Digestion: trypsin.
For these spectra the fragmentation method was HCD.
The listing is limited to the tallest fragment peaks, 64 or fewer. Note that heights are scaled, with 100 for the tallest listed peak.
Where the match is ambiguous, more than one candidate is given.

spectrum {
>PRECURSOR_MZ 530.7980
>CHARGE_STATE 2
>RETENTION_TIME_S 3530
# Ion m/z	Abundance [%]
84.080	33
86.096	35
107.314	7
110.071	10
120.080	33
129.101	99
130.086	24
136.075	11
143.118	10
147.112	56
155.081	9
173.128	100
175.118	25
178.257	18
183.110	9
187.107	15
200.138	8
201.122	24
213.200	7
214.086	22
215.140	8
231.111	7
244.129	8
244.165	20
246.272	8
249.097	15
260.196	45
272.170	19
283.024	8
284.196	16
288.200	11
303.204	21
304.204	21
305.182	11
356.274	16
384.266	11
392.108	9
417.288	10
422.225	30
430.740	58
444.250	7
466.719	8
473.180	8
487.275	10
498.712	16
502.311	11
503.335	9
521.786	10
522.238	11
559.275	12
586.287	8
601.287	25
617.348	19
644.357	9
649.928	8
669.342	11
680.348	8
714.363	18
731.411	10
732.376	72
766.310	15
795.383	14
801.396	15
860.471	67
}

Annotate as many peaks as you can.
173.128 a2, 129.101 y1-H2O, 732.376 y6, 860.471 y7, 430.740 y7^2+, 147.112 y1, 260.196 y2, 86.096 imm(L/I), 84.080 imm(K-NH3), 422.225 y7-NH3^2+, 130.086 y1-NH3, 201.122 b2, 617.348 y5, 714.363 y6-H2O, 801.396 b7, 559.275 b5, 521.786 precursor-H2O^2+, 487.275 y8^2+, 183.110 b2-H2O, 244.129 int(KN(deam))

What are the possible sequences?
SIKN(deam)DIEIK
Certainty: 99%